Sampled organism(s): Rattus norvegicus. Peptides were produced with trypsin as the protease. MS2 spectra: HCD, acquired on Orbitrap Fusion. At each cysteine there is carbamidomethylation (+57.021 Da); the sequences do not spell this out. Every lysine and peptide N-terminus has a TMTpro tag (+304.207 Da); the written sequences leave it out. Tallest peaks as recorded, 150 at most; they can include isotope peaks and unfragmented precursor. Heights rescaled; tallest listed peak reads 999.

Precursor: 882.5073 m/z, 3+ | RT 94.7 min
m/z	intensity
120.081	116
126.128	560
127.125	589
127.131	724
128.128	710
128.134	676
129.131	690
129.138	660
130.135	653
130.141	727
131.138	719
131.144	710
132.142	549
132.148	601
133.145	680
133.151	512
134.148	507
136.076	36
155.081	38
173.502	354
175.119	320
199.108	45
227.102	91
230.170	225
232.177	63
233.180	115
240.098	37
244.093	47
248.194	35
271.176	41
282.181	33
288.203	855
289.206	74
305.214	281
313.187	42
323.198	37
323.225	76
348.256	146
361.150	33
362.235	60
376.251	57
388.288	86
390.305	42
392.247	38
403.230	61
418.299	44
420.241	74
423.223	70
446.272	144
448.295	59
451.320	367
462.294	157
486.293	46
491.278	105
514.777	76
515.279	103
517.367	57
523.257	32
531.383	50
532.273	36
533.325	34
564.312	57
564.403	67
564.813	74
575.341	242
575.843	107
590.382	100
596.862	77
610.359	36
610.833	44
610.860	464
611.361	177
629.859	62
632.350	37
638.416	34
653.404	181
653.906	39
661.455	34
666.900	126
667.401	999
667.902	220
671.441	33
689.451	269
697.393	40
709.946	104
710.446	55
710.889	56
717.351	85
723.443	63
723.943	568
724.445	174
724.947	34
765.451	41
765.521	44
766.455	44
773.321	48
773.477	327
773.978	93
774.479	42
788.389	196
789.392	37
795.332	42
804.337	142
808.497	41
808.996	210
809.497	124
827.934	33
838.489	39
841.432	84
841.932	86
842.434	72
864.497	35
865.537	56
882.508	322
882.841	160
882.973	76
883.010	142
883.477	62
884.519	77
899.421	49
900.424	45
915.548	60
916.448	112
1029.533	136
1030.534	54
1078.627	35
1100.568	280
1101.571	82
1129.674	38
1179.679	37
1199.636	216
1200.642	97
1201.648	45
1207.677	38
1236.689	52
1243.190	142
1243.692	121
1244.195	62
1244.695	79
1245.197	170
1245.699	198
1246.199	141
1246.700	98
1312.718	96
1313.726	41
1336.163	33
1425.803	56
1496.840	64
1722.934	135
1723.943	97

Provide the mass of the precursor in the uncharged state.
2644.500 Da, which is the difference m/z − 1.00728 multiplied by 3.

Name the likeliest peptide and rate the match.
GEKPEALIVALQAANEDLR
Confidence: confident, 99%

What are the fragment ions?
175.12,y1
288.20,y2
403.23,y3
532.27,y4
717.35,y6
788.39,y7
916.45,y8
1029.53,y9
1100.57,y10
1199.64,y11
1312.72,y12
1425.80,y13
1496.84,y14
1722.93,y16
362.24,b1
491.28,b2
462.29,b3++
575.34,b5++
610.86,b6++
667.40,b7++
723.94,b8++
773.48,b9++
809.00,b10++
865.54,b11++
271.18,y2-NH3
899.42,y8-NH3
882.51,precursor+++
199.11,int(PE-CO)
227.10,int(PE)
244.09,int(NE)
313.19,int(ALQ)
305.21,whole tag
126.13,reporter
127.13,reporter
127.13,reporter
128.13,reporter
128.13,reporter
129.13,reporter
129.14,reporter
130.14,reporter
130.14,reporter
131.14,reporter
131.14,reporter
132.14,reporter
132.15,reporter
133.15,reporter
133.15,reporter
134.15,reporter
289.21,y2 M+1
575.84,b5++ M+1
611.36,b6++ M+1
667.90,b7++ M+1
724.45,b8++ M+1
724.95,b8++ M+2
773.98,b9++ M+1
774.48,b9++ M+2
789.39,y7 M+1
809.50,b10++ M+1
882.84,precursor+++ M+1
900.42,y8-NH3 M+1
1030.53,y9 M+1
1101.57,y10 M+1
1200.64,y11 M+1
1201.65,y11 M+2
1313.73,y12 M+1
1723.94,y16 M+1